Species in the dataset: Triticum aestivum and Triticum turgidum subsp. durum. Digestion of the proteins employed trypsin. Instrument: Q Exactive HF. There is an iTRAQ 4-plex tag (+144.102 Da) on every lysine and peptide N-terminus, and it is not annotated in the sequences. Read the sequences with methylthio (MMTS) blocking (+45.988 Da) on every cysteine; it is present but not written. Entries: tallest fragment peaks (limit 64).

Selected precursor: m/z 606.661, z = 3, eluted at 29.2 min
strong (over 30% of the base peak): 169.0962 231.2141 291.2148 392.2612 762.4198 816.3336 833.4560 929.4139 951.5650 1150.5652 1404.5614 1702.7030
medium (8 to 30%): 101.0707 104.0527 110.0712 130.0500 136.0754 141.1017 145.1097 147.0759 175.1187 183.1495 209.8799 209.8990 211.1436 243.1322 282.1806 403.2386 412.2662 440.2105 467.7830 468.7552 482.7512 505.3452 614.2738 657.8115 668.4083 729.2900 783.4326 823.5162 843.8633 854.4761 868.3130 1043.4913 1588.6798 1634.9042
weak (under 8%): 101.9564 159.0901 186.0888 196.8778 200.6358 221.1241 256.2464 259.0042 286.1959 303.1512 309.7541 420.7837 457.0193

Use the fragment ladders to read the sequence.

With m/z 606.661 and charge 3+, the precursor has a neutral mass of 1816.961 Da.

y ladder, starting at 19.018 for water plus a proton, read from the C-terminus:
y1 291.2148: +272.1970 = K(+144.10)
y2 392.2612: +101.0464 = T
y3 505.3452: +113.0840 = L/I
y4 668.4083: +163.0631 = Y
y5 783.4326: +115.0243 = D
y6 854.4761: +71.0435 = A
What remains between the final y ion and the whole peptide (MH+)? 963.49 = an unresolved gap

For the b series, read from the N-terminus and start from a proton (1.007):
b 762.4198: +761.4125 = an unresolved gap
b 833.4560: +71.0362 = A
b 1150.5652: +317.1092 = a gap that fits M + W (order open)

From b 833.4560, y 854.4761 and the neutral mass: 131.04 = M

From these steps alone: [761.4125 Da]AMADYLTK. Mass does not tell L from I, so L stands for either.

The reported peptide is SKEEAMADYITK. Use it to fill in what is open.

The gap of 761.4125 is [iTRAQ4plex]-SK[iTRAQ4plex]EE, calculated 761.416.
The whole peptide comes to 1816.961 Da, against 1816.961 measured.

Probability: 99%
Interpreted peaks:
* 104.0527 = immonium M
* 136.0754 = immonium Y
* 145.1097 = cleaved tag
* 291.2148 = y1
* 392.2612 = y2
* 482.7512 = b6²⁺
* 505.3452 = y3
* 657.8115 = y10²⁺
* 668.4083 = y4
* 762.4198 = b4
* 783.4326 = y5
* 833.4560 = b5
* 854.4761 = y6
* 1150.5652 = b8